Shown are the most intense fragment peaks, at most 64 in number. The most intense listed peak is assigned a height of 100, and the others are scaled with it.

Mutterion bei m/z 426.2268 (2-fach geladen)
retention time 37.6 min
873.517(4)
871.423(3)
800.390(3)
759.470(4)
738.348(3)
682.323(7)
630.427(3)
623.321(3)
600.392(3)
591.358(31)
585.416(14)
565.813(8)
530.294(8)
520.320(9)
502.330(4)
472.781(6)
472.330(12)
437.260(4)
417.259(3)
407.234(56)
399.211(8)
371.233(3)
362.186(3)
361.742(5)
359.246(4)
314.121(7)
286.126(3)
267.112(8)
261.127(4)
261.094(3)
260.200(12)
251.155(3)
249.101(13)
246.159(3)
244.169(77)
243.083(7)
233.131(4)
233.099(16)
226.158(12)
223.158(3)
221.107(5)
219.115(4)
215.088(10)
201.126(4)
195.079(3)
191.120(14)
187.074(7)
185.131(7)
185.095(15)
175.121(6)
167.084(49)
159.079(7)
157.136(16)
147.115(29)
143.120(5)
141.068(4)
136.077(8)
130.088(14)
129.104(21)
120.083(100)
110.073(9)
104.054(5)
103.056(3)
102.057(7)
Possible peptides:
1. EMAIYPK (high)
Modifications: none | Calculated monoisotopic mass: 850.4259 Da | Mass error: +15.5 ppm | Bond coverage: 5 of 6 | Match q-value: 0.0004 | Residues whose order the peaks leave open: E1-M2
Fragment assignments:
873.517(4) unknown
871.423(3) unknown
800.390(3) unknown
759.470(4) unknown
738.348(3) unknown
682.323(7) unknown
630.427(3) unknown
623.321(3) unknown
600.392(3) unknown
591.358(31) y5
585.416(14) unknown
565.813(8) unknown
530.294(8) unknown
520.320(9) y4
502.330(4) unknown
472.781(6) unknown
472.330(12) unknown
437.260(4) unknown
417.259(3) unknown
407.234(56) y3
399.211(8) unknown
371.233(3) unknown
362.186(3) unknown
361.742(5) unknown
359.246(4) unknown
314.121(7) b3-H2O
286.126(3) unknown
267.112(8) unknown
261.127(4) unknown
261.094(3) b2
260.200(12) unknown
251.155(3) unknown
249.101(13) unknown
246.159(3) unknown
244.169(77) y2
243.083(7) b2-H2O
233.131(4) unknown
233.099(16) a2
226.158(12) y2-H2O
223.158(3) unknown
221.107(5) unknown
219.115(4) unknown
215.088(10) unknown
201.126(4) unknown
195.079(3) unknown
191.120(14) unknown
187.074(7) unknown
185.131(7) unknown
185.095(15) unknown
175.121(6) unknown
167.084(49) unknown
159.079(7) unknown
157.136(16) unknown
147.115(29) y1
143.120(5) unknown
141.068(4) unknown
136.077(8) Imm-Y
130.088(14) y1-NH3
129.104(21) y1-H2O
120.083(100) unknown
110.073(9) unknown
104.054(5) Imm-M
103.056(3) unknown
102.057(7) a1
Likely also present: FADANEKLEIK (3+, m/z 426.57): 219.115 -> b2 | 260.200 -> y2 | 502.330 -> y4 | 630.427 -> y5 | 759.470 -> y6 | 873.517 -> y7

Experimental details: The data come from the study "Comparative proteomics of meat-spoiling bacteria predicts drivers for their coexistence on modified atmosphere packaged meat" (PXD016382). Recorded for this sample: material: bacterial cells; medium: meat simulation medium; time: exponential growth phase. The digestion used trypsin. MS/MS on Q Exactive HF-X, fragmentation by HCD.